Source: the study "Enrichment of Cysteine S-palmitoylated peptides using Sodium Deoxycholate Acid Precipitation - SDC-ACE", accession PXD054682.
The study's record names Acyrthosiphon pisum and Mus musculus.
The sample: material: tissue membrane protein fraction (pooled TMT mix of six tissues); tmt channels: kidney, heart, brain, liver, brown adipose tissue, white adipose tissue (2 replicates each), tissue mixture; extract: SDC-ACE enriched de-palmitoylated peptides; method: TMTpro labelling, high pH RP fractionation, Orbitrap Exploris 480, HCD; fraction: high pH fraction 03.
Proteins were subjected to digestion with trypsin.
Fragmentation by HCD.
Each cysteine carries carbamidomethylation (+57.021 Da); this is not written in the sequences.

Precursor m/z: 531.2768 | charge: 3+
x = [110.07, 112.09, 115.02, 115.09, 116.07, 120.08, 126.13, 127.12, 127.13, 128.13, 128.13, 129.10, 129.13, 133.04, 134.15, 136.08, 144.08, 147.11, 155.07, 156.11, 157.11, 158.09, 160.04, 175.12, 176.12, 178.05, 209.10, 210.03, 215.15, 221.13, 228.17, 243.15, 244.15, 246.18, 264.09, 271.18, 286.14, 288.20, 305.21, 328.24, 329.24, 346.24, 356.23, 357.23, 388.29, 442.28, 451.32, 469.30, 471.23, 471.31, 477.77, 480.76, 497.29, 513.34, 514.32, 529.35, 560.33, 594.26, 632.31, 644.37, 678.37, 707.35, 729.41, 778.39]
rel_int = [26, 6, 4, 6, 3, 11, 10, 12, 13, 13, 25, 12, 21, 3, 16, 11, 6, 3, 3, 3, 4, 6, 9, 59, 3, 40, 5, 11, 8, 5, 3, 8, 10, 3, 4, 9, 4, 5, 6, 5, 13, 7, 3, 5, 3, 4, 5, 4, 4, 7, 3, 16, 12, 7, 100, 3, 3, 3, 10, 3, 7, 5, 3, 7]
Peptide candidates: {"RVFNDCRDIIQR": "90%"}
Modified residues: only the fixed ones
Formula: C66H110N24O20S
Calculated monoisotopic mass: 1590.8049 Da
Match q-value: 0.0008
Neutral mass: 1590.809 Da
Labelled peaks: Imm-R-NH3 at 112.09, b2-NH3(2+) at 120.08, Imm-C(cam) at 133.04, y1-H2O at 157.11, y1-NH3 at 158.09, y1 at 175.12, y7(2+) at 480.76, y4 at 529.35, b5 at 632.31, y5 at 644.37